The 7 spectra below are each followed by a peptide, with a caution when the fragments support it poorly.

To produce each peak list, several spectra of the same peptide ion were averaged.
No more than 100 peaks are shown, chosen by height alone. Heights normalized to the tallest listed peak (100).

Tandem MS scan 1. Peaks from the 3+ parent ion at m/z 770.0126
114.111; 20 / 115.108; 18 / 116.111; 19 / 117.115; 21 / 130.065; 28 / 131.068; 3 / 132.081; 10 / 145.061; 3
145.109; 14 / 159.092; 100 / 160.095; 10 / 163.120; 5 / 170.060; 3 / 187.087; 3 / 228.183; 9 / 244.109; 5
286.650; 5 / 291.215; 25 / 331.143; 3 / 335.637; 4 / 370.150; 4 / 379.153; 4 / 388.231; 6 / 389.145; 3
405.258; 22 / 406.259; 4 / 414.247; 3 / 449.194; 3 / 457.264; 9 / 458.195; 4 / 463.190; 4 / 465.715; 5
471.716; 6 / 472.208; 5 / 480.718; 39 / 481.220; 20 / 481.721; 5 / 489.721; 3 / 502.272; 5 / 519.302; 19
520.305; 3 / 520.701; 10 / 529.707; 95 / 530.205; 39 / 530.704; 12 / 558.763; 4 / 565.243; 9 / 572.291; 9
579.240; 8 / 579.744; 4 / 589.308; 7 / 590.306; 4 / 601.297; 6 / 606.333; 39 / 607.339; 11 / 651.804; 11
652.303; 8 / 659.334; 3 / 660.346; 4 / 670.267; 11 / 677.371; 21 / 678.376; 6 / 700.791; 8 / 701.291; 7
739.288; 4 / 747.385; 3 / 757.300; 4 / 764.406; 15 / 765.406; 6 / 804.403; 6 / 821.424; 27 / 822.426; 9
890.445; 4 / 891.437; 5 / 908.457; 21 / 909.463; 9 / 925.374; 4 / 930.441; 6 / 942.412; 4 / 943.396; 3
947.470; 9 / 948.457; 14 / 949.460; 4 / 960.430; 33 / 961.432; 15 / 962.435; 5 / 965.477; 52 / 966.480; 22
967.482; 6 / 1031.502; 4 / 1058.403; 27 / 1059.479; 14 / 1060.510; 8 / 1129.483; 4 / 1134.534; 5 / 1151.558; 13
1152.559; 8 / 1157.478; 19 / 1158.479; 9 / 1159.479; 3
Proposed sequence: [iTRAQ4plex]-RS[Phospho]SDSWDVWGSGSASNNK[iTRAQ4plex] (confidence 85%); alternatively [iTRAQ4plex]-RSS[Phospho]DSWDVWGSGSASNNK[iTRAQ4plex] (confidence 15%)
Too few site-determining ions to place the modification firmly.
Modifications: an iTRAQ 4-plex tag on the N-terminus, phosphorylation on S2 and an iTRAQ 4-plex tag on K18
Calculated monoisotopic mass: 2307.0161 Da
Matched intensity: 87%
Marked peaks, assuming the first: reporter 114.111, reporter 115.108, reporter 116.111, reporter 117.115, int(GS) 145.061, intact tag 145.109, imm. W 159.092, imm. W isotope 160.095, int(WG) 244.109, b4-H3PO4^2 286.650, y1 291.215, int(WGS) 331.143, b4^2 335.637, b5-H2O^2 370.150, b5^2 379.153, y2-NH3 388.231, int(DSW) 389.145, y2 405.258, y2 isotope 406.259, b3-H3PO4 457.264, b6-H2O^2 463.190, b7-H3PO4^2 480.718, b7-H3PO4^2 isotope 481.220, b7-H3PO4^2 2nd isotope 481.721, y3-NH3 502.272, y3 519.302, y3 isotope 520.305, b7-H2O^2 520.701, b7^2 529.707, b7^2 isotope 530.205, b7^2 2nd isotope 530.704, b4-H3PO4 572.291, b8^2 579.240, b8^2 isotope 579.744, y4-NH3 589.308, y4-NH3 isotope 590.306, y4 606.333, y4 isotope 607.339, b10-H3PO4^2 651.804, b10-H3PO4^2 isotope 652.303, y5-NH3 660.346, b4 670.267, y5 677.371, y5 isotope 678.376, b10^2 700.791, b10^2 isotope 701.291, b5-H2O 739.288, b5 757.300, y6 764.406, y6 isotope 765.406, y7-NH3 804.403, y7 821.424, y7 isotope 822.426, y8-H2O 890.445, y8-NH3 891.437, y8 908.457, y8 isotope 909.463, b6-H2O 925.374, y9-H2O 947.470, y9-NH3 948.457, y9-NH3 isotope 949.460, b7-H3PO4 960.430, b7-H3PO4 isotope 961.432, b7-H3PO4 2nd isotope 962.435, y9 965.477, y9 isotope 966.480, y9 2nd isotope 967.482, b7 1058.403, a8 1129.483, y10-NH3 1134.534, y10 1151.558, y10 isotope 1152.559, b8 1157.478, b8 isotope 1158.479, b8 2nd isotope 1159.479

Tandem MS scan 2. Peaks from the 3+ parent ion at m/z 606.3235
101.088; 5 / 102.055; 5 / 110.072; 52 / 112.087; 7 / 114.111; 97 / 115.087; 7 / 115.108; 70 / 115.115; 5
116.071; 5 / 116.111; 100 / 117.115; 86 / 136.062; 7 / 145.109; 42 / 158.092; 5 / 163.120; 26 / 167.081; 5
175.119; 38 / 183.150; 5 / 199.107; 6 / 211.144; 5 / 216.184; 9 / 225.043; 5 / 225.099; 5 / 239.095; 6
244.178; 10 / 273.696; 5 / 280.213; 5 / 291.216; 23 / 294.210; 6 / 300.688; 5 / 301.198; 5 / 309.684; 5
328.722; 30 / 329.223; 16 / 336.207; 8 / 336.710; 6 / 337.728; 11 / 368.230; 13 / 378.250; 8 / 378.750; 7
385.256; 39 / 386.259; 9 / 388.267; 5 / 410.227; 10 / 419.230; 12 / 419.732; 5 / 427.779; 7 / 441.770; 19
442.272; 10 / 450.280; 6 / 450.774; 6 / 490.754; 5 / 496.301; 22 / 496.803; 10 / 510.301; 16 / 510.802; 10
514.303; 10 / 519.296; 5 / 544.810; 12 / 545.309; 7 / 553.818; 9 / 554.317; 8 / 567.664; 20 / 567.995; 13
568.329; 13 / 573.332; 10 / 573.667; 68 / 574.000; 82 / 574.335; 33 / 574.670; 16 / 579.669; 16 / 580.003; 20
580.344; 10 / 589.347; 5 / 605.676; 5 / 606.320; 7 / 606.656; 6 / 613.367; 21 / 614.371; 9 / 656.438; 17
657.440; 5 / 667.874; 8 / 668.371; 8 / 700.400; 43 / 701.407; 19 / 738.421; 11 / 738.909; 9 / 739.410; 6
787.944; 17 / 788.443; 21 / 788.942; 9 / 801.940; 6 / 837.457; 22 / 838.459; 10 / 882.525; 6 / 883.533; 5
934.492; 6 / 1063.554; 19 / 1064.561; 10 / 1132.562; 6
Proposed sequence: [iTRAQ4plex]-VAK[iTRAQ4plex]S[Phospho]PEHSVEPIR (confidence 99%)
Modifications: an iTRAQ 4-plex tag on the N-terminus, an iTRAQ 4-plex tag on K3 and phosphorylation on S4
Calculated monoisotopic mass: 1815.9488 Da
Matched intensity: 73%
Marked peaks: imm. E 102.055, imm. H 110.072, imm. R-NH3 112.087, reporter 114.111, reporter 115.108, reporter 115.115, reporter 116.111, reporter 117.115, intact tag 145.109, y1-NH3 158.092, y1 175.119, int(PI-CO) 183.150, int(PI) 211.144, a1 216.184, int(HS) 225.099, b1 244.178, b3^2 294.210, b4-H3PO4^2 328.722, b4-H3PO4^2 isotope 329.223, y3-NH3 368.230, y3 385.256, y3 isotope 386.259, y7-H2O^2 410.227, y7^2 419.230, y7^2 isotope 419.732, b6-H3PO4^2 441.770, b6-H3PO4^2 isotope 442.272, b6^2 490.754, b7-H3PO4^2 510.301, b7-H3PO4^2 isotope 510.802, y4 514.303, b8-H3PO4^2 553.818, b8-H3PO4^2 isotope 554.317, prec-H3PO4^3 573.667, prec-H3PO4^3 isotope 574.000, prec-H3PO4^3 2nd isotope 574.335, prec-H3PO4^3 3rd isotope 574.670, prec^3 606.320, prec^3 isotope 606.656, y5 613.367, y5 isotope 614.371, b4-H3PO4 656.438, b4-H3PO4 isotope 657.440, b10-H3PO4^2 667.874, b10-H3PO4^2 isotope 668.371, y6 700.400, y6 isotope 701.407, y7 837.457, y7 isotope 838.459, b6-H3PO4 882.525, b6-H3PO4 isotope 883.533, y9 1063.554, y9 isotope 1064.561

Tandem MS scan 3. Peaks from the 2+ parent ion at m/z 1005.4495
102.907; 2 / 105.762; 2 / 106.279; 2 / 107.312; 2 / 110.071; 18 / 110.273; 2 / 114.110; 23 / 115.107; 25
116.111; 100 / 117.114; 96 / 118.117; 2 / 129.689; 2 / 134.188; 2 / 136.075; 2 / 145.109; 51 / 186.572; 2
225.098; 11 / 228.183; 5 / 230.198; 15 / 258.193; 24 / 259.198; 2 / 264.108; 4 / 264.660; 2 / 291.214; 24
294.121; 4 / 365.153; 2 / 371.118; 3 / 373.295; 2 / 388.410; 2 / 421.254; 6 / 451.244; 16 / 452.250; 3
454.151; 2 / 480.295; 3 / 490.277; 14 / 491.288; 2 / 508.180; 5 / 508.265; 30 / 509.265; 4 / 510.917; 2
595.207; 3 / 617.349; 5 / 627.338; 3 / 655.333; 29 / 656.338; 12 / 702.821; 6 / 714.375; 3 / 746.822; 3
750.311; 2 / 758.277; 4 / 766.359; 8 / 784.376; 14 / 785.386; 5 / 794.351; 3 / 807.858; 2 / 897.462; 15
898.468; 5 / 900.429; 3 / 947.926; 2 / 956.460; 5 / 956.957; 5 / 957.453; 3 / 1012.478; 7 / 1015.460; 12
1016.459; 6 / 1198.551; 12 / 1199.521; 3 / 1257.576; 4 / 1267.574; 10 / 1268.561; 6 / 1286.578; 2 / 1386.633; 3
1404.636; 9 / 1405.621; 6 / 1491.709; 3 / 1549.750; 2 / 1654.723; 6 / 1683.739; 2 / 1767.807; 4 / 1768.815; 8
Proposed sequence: [iTRAQ4plex]-IYSHS[Phospho]GEDIEFGC[Carbamidomethyl]K[iTRAQ4plex] (confidence 50%); alternatively [iTRAQ4plex]-IYS[Phospho]HSGEDIEFGC[Carbamidomethyl]K[iTRAQ4plex] (confidence 50%)
Too few site-determining ions to place the modification firmly.
Marked peaks, assuming the first: imm. H 110.071, reporter 114.110, reporter 115.107, reporter 116.111, reporter 117.114, reporter isotope 118.117, imm. Y 136.075, intact tag 145.109, int(SH) 225.098, a1 230.198, b1 258.193, b1 isotope 259.198, y1 291.214, b2 421.254, y2 451.244, y2 isotope 452.250, a3 480.295, b3-H2O 490.277, b3-H2O isotope 491.288, y3 508.265, y3 isotope 509.265, b4-H2O 627.338, y4 655.333, y4 isotope 656.338, y5-H2O 766.359, y5 784.376, y5 isotope 785.386, y6 897.462, y6 isotope 898.468, b7-H3PO4 900.429, prec-H3PO4^2 956.460, prec-H3PO4^2 isotope 956.957, prec-H3PO4^2 2nd isotope 957.453, y7 1012.478, b8-H3PO4 1015.460, b8-H3PO4 isotope 1016.459, y9 1198.551, b10-H3PO4 1257.576, y10-H3PO4 1267.574, y10-H3PO4 isotope 1268.561, y13-H3PO4 1654.723

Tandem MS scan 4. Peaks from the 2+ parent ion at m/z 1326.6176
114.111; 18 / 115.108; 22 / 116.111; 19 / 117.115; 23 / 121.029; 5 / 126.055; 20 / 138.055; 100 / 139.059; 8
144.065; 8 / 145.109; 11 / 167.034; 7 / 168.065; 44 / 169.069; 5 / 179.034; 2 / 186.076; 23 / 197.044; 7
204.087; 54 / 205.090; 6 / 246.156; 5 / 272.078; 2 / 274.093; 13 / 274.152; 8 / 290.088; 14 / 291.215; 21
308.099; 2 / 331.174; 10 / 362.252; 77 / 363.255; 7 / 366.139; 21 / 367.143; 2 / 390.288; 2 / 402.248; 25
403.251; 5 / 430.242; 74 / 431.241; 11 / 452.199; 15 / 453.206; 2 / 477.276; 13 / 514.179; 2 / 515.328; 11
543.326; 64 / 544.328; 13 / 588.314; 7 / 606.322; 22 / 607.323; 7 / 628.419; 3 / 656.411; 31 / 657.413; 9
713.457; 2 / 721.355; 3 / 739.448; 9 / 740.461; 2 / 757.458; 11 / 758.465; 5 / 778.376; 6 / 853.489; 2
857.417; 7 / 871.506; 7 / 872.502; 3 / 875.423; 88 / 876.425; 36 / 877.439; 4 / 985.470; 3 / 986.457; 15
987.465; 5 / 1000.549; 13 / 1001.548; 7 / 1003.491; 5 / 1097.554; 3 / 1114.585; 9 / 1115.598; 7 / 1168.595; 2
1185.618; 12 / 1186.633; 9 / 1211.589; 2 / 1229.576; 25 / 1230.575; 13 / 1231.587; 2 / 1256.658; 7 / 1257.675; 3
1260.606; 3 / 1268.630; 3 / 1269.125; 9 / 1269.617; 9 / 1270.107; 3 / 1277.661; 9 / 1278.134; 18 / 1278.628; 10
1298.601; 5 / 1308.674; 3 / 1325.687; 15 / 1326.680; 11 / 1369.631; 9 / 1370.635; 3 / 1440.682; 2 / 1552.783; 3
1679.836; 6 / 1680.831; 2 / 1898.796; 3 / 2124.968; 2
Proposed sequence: [iTRAQ4plex]-EGVILTNENAAS[Phospho]PEQPGDEDAK[iTRAQ4plex] (confidence 99%)
Modifications: an iTRAQ 4-plex tag on the N-terminus, phosphorylation on S12 and an iTRAQ 4-plex tag on K22
Calculated monoisotopic mass: 2651.2207 Da
Matched intensity: 65%
Marked peaks: reporter 114.111, reporter 115.108, reporter 116.111, reporter 117.115, intact tag 145.109, a1 246.156, b1 274.152, y1 291.215, b2 331.174, y2 362.252, y2 isotope 363.255, a3 402.248, a3 isotope 403.251, b3 430.242, b3 isotope 431.241, y3 477.276, int(PGDED) 514.179, a4 515.328, b4 543.326, b4 isotope 544.328, y4-H2O 588.314, y4 606.322, y4 isotope 607.323, a5 628.419, b5 656.411, b5 isotope 657.413, y5 721.355, b6-H2O 739.448, b6-H2O isotope 740.461, b6 757.458, b6 isotope 758.465, y6 778.376, b7-H2O 853.489, y7-H2O 857.417, b7 871.506, b7 isotope 872.502, y7 875.423, y7 isotope 876.425, y7 2nd isotope 877.439, y8-H2O 985.470, y8-NH3 986.457, y8-NH3 isotope 987.465, b8 1000.549, b8 isotope 1001.548, y8 1003.491, b9-NH3 1097.554, b9 1114.585, b9 isotope 1115.598, b10-NH3 1168.595, b10 1185.618, b10 isotope 1186.633, y10 1229.576, y10 isotope 1230.575, y10 2nd isotope 1231.587, b11 1256.658, b11 isotope 1257.675, y11-H3PO4 1298.601, y12-H3PO4 1369.631, y12-H3PO4 isotope 1370.635, y13-H3PO4 1440.682, b15-H3PO4 1679.836, b15-H3PO4 isotope 1680.831

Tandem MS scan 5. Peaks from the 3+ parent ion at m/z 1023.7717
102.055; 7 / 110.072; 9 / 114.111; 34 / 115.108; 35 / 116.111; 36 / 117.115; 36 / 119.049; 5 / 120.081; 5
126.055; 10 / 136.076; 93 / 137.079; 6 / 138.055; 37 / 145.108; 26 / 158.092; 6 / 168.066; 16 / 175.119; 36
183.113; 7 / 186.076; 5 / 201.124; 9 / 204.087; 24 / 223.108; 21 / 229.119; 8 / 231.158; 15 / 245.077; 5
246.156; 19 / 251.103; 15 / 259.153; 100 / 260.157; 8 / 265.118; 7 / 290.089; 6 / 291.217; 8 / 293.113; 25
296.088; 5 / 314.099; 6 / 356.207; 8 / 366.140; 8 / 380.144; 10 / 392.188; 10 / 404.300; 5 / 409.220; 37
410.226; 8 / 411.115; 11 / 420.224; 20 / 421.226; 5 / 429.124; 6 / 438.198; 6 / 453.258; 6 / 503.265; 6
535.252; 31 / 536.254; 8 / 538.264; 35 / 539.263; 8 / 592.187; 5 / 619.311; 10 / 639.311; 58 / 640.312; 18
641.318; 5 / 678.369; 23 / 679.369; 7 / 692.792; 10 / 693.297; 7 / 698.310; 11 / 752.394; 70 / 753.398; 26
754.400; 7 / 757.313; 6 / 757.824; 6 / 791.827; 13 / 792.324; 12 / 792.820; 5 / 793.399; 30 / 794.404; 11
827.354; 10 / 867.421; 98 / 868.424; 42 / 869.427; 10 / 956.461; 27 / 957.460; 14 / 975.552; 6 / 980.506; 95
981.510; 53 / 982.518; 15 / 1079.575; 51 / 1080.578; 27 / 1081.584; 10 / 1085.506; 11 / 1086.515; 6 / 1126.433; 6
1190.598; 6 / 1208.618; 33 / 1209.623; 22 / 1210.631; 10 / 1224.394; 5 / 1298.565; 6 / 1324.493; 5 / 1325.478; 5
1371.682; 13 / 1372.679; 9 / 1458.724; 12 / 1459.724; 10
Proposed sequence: [iTRAQ4plex]-NPPPQDYES[Phospho]DDESYEVLDLTEYAR (confidence 99%)
Modifications: an iTRAQ 4-plex tag on the N-terminus and phosphorylation on S9
Calculated monoisotopic mass: 3068.2934 Da
Matched intensity: 84%
Marked peaks: imm. E 102.055, reporter 114.111, reporter 115.108, reporter 116.111, reporter 117.115, imm. Y 136.076, imm. Y isotope 137.079, intact tag 145.108, y1-NH3 158.092, y1 175.119, int(EV-CO) 201.124, int(SY-CO) 223.108, int(EV) 229.119, a1 231.158, int(DE) 245.077, y2 246.156, int(SY) 251.103, b1 259.153, b1 isotope 260.157, int(YE-CO) 265.118, int(YE) 293.113, b2 356.207, int(ESY) 380.144, int(YEV) 392.188, y3 409.220, y3 isotope 410.226, int(PPPQ) 420.224, int(PPPQ) isotope 421.226, int(PPQD) 438.198, b3 453.258, int(PPPQD) 535.252, int(PPPQD) isotope 536.254, y4 538.264, y4 isotope 539.263, y5 639.311, y5 isotope 640.312, y5 2nd isotope 641.318, b5 678.369, b5 isotope 679.369, int(PPPQDY) 698.310, y6 752.394, y6 isotope 753.398, y6 2nd isotope 754.400, b6 793.399, b6 isotope 794.404, y7 867.421, y7 isotope 868.424, y7 2nd isotope 869.427, b7 956.461, b7 isotope 957.460, y8 980.506, y8 isotope 981.510, y8 2nd isotope 982.518, y9 1079.575, y9 isotope 1080.578, y9 2nd isotope 1081.584, b8 1085.506, b8 isotope 1086.515, y10-H2O 1190.598, y10 1208.618, y10 isotope 1209.623, y10 2nd isotope 1210.631, y11 1371.682, y11 isotope 1372.679, y12 1458.724, y12 isotope 1459.724

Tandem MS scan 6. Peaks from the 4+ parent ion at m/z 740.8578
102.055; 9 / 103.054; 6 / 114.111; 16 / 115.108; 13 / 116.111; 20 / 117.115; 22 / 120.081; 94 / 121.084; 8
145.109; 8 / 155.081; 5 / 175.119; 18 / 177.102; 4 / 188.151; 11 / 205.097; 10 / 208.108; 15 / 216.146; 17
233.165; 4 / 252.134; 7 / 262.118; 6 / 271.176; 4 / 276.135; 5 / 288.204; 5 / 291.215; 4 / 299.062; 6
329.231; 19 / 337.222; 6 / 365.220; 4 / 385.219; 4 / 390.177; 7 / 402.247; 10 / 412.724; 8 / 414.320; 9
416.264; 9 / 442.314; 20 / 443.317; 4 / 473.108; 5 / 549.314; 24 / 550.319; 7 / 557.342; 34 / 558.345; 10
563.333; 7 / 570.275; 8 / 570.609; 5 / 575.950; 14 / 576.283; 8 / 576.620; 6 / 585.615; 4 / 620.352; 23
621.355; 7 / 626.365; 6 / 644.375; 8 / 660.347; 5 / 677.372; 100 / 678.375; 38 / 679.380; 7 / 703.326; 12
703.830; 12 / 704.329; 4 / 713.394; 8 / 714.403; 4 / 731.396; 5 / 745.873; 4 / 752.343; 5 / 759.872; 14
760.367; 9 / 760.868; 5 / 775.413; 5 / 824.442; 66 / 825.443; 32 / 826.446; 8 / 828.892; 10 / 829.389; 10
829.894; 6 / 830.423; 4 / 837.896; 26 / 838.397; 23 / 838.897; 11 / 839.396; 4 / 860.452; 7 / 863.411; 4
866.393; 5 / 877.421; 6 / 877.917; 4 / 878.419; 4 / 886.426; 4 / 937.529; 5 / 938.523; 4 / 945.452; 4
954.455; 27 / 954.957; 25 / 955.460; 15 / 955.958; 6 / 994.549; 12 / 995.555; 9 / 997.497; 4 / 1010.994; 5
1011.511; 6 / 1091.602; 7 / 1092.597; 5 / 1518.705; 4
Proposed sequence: [iTRAQ4plex]-ALLDSSENC[Carbamidomethyl]DRLSS[Phospho]PPGLFGAFNIR (confidence 85%); alternatively [iTRAQ4plex]-ALLDSSENC[Carbamidomethyl]DRLS[Phospho]SPPGLFGAFNIR (confidence 15%)
Too few site-determining ions to place the modification firmly.
Modifications: an iTRAQ 4-plex tag on the N-terminus, carbamidomethylation on C9 and phosphorylation on S14
Calculated monoisotopic mass: 2959.4021 Da
Matched intensity: 77%
Marked peaks, assuming the first: imm. E 102.055, reporter 114.111, reporter 115.108, reporter 116.111, reporter 117.115, imm. F 120.081, imm. F isotope 121.084, intact tag 145.109, int(PG) 155.081, y1 175.119, int(FG-CO) 177.102, a1 188.151, int(FG) 205.097, b1 216.146, int(PPG) 252.134, int(FN) 262.118, y2-NH3 271.176, int(FGA) 276.135, y2 288.204, b2 329.231, int(PPGL) 365.220, y3-NH3 385.219, int(GAFN) 390.177, y3 402.247, y7^2 412.724, a3 414.320, b3 442.314, b3 isotope 443.317, y4 549.314, y4 isotope 550.319, b4 557.342, b4 isotope 558.345, y5 620.352, y5 isotope 621.355, b5-H2O 626.365, b5 644.375, y6-NH3 660.347, y6 677.372, y6 isotope 678.375, y6 2nd isotope 679.380, b11^2 703.326, b11^2 isotope 703.830, b11^2 2nd isotope 704.329, b6-H2O 713.394, b6-H2O isotope 714.403, b12^2 759.872, b12^2 isotope 760.367, b12^2 2nd isotope 760.868, y7 824.442, y7 isotope 825.443, y7 2nd isotope 826.446, b14-H3PO4^2 837.896, b14-H3PO4^2 isotope 838.397, b14-H3PO4^2 2nd isotope 838.897, b14-H3PO4^2 3rd isotope 839.396, b7 860.452, b15-H3PO4^2 886.426, y8 937.529, y8 isotope 938.523, y9 994.549, y9 isotope 995.555, y10 1091.602, y10 isotope 1092.597

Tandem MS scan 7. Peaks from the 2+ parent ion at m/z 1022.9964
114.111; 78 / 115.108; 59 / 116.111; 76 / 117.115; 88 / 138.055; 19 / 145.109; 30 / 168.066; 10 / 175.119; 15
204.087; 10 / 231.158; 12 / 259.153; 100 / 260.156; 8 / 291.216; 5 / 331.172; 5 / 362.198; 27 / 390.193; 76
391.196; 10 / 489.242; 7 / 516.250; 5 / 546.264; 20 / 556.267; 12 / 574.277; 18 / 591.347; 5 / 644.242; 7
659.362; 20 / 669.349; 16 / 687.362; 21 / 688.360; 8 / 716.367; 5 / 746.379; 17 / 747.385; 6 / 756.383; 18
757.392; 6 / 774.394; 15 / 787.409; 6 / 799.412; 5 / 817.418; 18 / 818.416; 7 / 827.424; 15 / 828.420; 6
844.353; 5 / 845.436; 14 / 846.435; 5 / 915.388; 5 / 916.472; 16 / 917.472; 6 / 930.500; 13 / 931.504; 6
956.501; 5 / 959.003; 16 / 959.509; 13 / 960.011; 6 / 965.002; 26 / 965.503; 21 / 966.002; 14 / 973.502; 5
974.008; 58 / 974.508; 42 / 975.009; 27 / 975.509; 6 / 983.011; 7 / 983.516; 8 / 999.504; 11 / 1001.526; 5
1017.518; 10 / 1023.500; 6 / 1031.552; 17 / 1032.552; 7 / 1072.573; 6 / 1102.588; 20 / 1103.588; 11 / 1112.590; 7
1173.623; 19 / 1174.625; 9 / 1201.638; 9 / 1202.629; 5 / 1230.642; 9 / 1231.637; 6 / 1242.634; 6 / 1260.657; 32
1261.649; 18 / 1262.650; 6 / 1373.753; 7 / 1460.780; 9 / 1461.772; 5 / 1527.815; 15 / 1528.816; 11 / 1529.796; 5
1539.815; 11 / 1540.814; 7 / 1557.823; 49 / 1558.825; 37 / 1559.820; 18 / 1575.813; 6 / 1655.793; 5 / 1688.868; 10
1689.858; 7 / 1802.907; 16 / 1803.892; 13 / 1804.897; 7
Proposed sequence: [iTRAQ4plex]-NMPSLSAATLASLGGTSS[Phospho]R (confidence 60%); alternatively [iTRAQ4plex]-NMPSLSAATLASLGGTS[Phospho]SR (confidence 35%)
Too few site-determining ions to place the modification firmly.
Marked peaks, assuming the first: reporter 114.111, reporter 115.108, reporter 116.111, reporter 117.115, intact tag 145.109, y1 175.119, a1 231.158, b1 259.153, b1 isotope 260.156, y3-H3PO4 331.172, a2 362.198, b2 390.193, b2 isotope 391.196, y5-H3PO4 489.242, y6-H3PO4 546.264, b4-H2O 556.267, b4 574.277, y6 644.242, a5 659.362, b5-H2O 669.349, b5 687.362, b5 isotope 688.360, y8-H3PO4 746.379, y8-H3PO4 isotope 747.385, b6-H2O 756.383, b6-H2O isotope 757.392, b6 774.394, y9-H3PO4 817.418, y9-H3PO4 isotope 818.416, b7-H2O 827.424, b7-H2O isotope 828.420, y8 844.353, b7 845.436, b7 isotope 846.435, y9 915.388, b8 916.472, b8 isotope 917.472, y10-H3PO4 930.500, y10-H3PO4 isotope 931.504, prec-H3PO4^2 974.008, prec-H3PO4^2 isotope 974.508, prec-H3PO4^2 2nd isotope 975.009, prec-H3PO4^2 3rd isotope 975.509, b9-H2O 999.504, b9 1017.518, y11-H3PO4 1031.552, y11-H3PO4 isotope 1032.552, y12-H3PO4 1102.588, y12-H3PO4 isotope 1103.588, b10-H2O 1112.590, y13-H3PO4 1173.623, y13-H3PO4 isotope 1174.625, b11 1201.638, b11 isotope 1202.629, y14-H3PO4 1260.657, y14-H3PO4 isotope 1261.649, y14-H3PO4 2nd isotope 1262.650, y15-H3PO4 1373.753, y16-H3PO4 1460.780, y16-H3PO4 isotope 1461.772, y17-H3PO4 1557.823, y17-H3PO4 isotope 1558.825, y17-H3PO4 2nd isotope 1559.820, y17 1655.793, y18-H3PO4 1688.868, y18-H3PO4 isotope 1689.858

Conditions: Biological source: Mus musculus. Note that fragmentation was by HCD.